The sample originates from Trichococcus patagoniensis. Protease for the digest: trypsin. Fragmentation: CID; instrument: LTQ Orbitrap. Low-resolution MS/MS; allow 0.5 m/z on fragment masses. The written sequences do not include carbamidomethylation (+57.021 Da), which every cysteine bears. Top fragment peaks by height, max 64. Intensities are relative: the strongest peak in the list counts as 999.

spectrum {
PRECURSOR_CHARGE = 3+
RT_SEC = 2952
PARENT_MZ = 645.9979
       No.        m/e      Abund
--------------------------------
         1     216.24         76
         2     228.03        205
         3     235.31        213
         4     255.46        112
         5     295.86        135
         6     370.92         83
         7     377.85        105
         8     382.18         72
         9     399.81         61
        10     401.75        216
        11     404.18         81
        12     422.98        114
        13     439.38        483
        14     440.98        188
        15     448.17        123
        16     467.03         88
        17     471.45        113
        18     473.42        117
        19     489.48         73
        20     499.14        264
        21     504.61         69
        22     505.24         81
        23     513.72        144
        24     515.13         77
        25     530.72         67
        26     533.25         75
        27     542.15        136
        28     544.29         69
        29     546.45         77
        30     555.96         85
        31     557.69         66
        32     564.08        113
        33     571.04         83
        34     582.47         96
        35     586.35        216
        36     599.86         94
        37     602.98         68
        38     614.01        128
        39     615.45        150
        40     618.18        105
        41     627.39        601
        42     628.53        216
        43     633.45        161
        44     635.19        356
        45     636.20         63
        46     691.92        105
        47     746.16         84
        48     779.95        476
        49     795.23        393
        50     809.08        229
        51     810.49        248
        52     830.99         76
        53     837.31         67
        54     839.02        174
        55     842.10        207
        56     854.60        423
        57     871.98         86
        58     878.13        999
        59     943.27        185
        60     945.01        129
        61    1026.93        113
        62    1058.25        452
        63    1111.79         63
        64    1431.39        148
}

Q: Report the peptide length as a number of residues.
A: The peptide is 16 residues long.

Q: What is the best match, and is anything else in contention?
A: DFIEYYNLPYSVIATK - near certain

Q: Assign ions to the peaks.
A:
  216.24 y4++
  439.38 y8++
  618.18 y6+
  635.19 y11++
  809.08 b13++
  830.99 b6+
  837.31 y14++
  878.13 y8+
  945.01 b7+
  1058.25 b8+
  1431.39 y12+